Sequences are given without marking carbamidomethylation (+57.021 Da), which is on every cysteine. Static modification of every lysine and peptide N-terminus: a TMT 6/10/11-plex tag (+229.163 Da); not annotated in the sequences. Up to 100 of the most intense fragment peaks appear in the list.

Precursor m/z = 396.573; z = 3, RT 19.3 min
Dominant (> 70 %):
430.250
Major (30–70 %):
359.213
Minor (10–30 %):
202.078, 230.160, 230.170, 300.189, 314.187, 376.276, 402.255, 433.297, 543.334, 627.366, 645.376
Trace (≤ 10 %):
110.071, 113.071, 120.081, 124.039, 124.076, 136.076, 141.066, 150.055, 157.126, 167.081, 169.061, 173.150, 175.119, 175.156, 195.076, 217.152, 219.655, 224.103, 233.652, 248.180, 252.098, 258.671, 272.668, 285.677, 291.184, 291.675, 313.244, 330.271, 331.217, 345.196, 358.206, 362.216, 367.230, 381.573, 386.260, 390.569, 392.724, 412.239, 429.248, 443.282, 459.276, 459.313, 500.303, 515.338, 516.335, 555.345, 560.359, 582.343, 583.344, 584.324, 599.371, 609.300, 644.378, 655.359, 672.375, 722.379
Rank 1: EALET(-18.01)GK [highly likely, 90%]
Formula: C47[13C]8H92N10[15N]2O16 | Explained intensity: 73% | Backbone bonds with an ion: 6 of 6 | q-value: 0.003 | Precursor neutral mass: 1186.697 Da | Order taken from the database: none
Matched peaks: 376.276 y1 | 433.297 y2 | 217.152 y2++ | 516.335 y3 | 258.671 y3++ | 645.376 y4 | 359.213 b1 | 430.250 b2 | 543.334 b3 | 672.375 b4 | 627.366 y4-H2O | 314.187 y4-H2O++ | 412.239 b2-H2O | 331.217 a1 | 402.255 a2 | 515.338 a3 | 644.378 a4 | 390.569 p-H2O+++ | 113.071 internal T(-18.01)G-CO | 141.066 internal T(-18.01)G | 230.170 whole tag

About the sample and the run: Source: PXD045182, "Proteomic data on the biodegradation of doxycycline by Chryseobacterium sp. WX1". The sample is from Chryseobacterium sp. P567. Recorded for this sample: strain: WX1; material: cells; time: 24 h; medium: doxycycline degradation medium. Proteolysis was carried out with trypsin. Which instrument and fragmentation? Orbitrap Exploris 480 and HCD.